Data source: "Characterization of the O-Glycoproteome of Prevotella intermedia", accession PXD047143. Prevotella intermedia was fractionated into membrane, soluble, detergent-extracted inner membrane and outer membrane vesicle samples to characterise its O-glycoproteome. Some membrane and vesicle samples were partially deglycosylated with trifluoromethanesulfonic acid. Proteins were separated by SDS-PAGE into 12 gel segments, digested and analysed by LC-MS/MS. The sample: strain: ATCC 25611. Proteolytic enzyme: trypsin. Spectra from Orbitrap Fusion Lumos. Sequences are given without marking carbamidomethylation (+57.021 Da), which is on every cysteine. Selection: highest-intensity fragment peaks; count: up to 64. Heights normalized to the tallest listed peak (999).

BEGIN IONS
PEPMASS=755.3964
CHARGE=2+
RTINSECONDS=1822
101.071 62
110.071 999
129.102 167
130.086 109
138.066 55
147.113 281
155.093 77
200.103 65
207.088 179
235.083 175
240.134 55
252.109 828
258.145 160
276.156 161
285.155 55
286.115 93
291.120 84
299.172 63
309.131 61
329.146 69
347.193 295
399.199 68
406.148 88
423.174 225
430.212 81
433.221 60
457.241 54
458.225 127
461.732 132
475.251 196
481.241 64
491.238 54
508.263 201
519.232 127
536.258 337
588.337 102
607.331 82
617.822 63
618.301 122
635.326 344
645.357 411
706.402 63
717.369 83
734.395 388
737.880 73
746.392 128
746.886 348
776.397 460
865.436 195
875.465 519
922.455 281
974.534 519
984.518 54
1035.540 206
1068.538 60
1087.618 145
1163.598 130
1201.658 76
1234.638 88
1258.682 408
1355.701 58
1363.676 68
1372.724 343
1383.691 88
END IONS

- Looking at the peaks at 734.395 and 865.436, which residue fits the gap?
  Between the peaks lies a gap of 131.041, matching methionine (M), for which the residue mass is 131.040.

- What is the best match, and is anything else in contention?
  HNGNIVVMGLQAEK
Conf.: very strong

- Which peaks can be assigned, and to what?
  * 147.113 = y(1)
* 276.156 = y(2)
* 347.193 = y(3)
* 475.251 = y(4)
* 588.337 = y(5)
* 645.357 = y(6)
* 776.397 = y(7)
* 875.465 = y(8)
* 974.534 = y(9)
* 1087.618 = y(10)
* 1201.658 = y(11)
* 1258.682 = y(12)
* 1372.724 = y(13)
* 252.109 = b(2)
* 309.131 = b(3)
* 423.174 = b(4)
* 536.258 = b(5)
* 635.326 = b(6)
* 734.395 = b(7)
* 865.436 = b(8)
* 433.221 = b(8)²⁺
* 922.455 = b(9)
* 461.732 = b(9)²⁺
* 1035.540 = b(10)
* 1163.598 = b(11)
* 1234.638 = b(12)
* 617.822 = b(12)²⁺
* 1363.676 = b(13)
* 129.102 = y(1)-H2O
* 130.086 = y(1)-NH3
* 258.145 = y(2)-H2O
* 457.241 = y(4)-H2O
* 458.225 = y(4)-NH3
* 1355.701 = y(13)-NH3
* 235.083 = b(2)-NH3
* 291.120 = b(3)-H2O
* 406.148 = b(4)-NH3
* 519.232 = b(5)-NH3
* 618.301 = b(6)-NH3
* 717.369 = b(7)-NH3
* 508.263 = a(5)
* 607.331 = a(6)
* 706.402 = a(7)
* 746.392 = parent-H2O²⁺
* 746.886 = parent-NH3²⁺
* 200.103 = int(QA)
* 285.155 = int(GNI)
* 286.115 = int(NGN)
* 299.172 = int(GLQ)
* 329.146 = int(QAE)
* 399.199 = int(NGNI)
* 430.212 = int(MGLQ)
* 101.071 = imm. Q
* 110.071 = imm. H